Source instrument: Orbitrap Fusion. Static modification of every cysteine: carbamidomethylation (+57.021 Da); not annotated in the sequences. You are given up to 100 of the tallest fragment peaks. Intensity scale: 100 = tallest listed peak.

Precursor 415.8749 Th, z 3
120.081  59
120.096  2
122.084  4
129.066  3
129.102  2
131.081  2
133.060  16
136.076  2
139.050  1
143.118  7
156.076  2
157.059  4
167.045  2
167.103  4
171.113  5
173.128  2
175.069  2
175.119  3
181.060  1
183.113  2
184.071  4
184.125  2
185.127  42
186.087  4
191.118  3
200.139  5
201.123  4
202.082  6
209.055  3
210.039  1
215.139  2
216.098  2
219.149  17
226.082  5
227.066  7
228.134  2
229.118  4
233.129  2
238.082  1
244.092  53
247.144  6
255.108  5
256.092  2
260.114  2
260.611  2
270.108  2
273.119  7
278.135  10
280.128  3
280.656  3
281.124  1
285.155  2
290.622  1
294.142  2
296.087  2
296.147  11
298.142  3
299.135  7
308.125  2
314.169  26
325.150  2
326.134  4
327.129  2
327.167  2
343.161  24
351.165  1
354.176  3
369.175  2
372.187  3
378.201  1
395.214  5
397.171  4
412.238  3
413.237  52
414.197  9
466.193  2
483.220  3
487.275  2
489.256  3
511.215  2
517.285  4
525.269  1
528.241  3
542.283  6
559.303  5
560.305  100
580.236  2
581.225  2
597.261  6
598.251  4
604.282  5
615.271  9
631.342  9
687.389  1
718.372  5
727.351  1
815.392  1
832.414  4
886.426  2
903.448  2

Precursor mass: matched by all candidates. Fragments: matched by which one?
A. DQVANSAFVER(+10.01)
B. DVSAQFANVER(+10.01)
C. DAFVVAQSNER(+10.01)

Choice A (DQVANSAFVER(+10.01)). Match counts for b and y ions: 14 for A, 3 for B and 2 for C.

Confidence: very strong
Assigned peaks: 185.127 [y1], 314.169 [y2], 413.237 [y3], 560.305 [y4], 280.656 [y4^2], 631.342 [y5], 718.372 [y6], 832.414 [y7], 903.448 [y8], 244.092 [b2], 343.161 [b3], 414.197 [b4], 528.241 [b5], 615.271 [b6], 886.426 [y8-NH3], 226.082 [b2-H2O], 227.066 [b2-NH3], 325.150 [b3-H2O], 326.134 [b3-NH3], 397.171 [b4-NH3], 511.215 [b5-NH3], 597.261 [b6-H2O], 598.251 [b6-NH3], 216.098 [a2], 143.118 [internal VA-CO], 171.113 [internal VA], 184.071 [internal NS-H2O], 186.087 [internal AN], 200.139 [internal QV-CO], 201.123 [internal VE-CO], 202.082 [internal NS], 219.149 [internal FV-CO], 228.134 [internal QV], 229.118 [internal VE], 247.144 [internal FV], 255.108 [internal ANS-H2O], 273.119 [internal ANS], 285.155 [internal VAN], 372.187 [internal VANS], 120.081 [F immonium]